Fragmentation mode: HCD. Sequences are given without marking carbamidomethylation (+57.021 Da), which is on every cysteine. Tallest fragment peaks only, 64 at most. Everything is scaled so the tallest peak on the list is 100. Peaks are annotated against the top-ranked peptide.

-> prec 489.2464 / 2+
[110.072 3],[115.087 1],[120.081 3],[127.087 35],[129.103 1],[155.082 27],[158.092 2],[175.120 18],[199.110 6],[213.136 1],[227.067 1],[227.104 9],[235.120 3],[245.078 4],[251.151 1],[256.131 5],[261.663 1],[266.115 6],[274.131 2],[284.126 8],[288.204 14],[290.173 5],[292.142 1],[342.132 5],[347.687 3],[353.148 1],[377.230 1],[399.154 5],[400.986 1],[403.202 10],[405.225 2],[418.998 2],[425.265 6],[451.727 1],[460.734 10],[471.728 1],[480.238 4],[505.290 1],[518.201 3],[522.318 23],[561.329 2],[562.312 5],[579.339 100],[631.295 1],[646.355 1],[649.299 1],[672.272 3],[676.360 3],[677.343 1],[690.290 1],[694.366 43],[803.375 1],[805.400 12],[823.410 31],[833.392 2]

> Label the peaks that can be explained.
175.120 = y1 +R, 288.204 = y2 +L, 425.265 = y3 +H, 522.318 = y4 +P, 261.663 = y4^2+, 579.339 = y5 +G, 290.173 = y5^2+, 694.366 = y6 +D, 347.687 = y6^2+, 823.410 = y7 +E, 460.734 = y8^2+ +P, 155.082 = b2 +GP, 284.126 = b3 +E, 399.154 = b4 +D, 690.290 = b7 +GPH, 803.375 = b8 +L, 158.092 = y1-NH3, 505.290 = y4-NH3, 562.312 = y5-NH3, 676.360 = y6-H2O, 677.343 = y6-NH3, 805.400 = y7-H2O, 403.202 = y7-H2O^2+, 451.727 = y8-H2O^2+, 266.115 = b3-H2O, 672.272 = b7-H2O, 127.087 = a2, 256.131 = a3, 480.238 = p-H2O^2+, 199.110 = int PE-CO, 227.067 = int ED-H2O, 227.104 = int PE, 235.120 = int PH, 245.078 = int ED, 251.151 = int HL, 292.142 = int GPH, 342.132 = int PED, 405.225 = int GPHL, 110.072 = immonium H

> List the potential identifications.
GPEDGPHLR [almost certain, 99%]

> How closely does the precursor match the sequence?
Expected m/z 489.2436; deviation +5.7 ppm.

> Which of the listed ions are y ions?
y1, y2, y3, y4, y5, y6, y7 and y8.

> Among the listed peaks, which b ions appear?
b2, b3, b4, b7 and b8.

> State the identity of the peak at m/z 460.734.
At m/z 460.734 the ion is y8^2+, which denotes the last 8 residues (PEDGPHLR), charge 2+.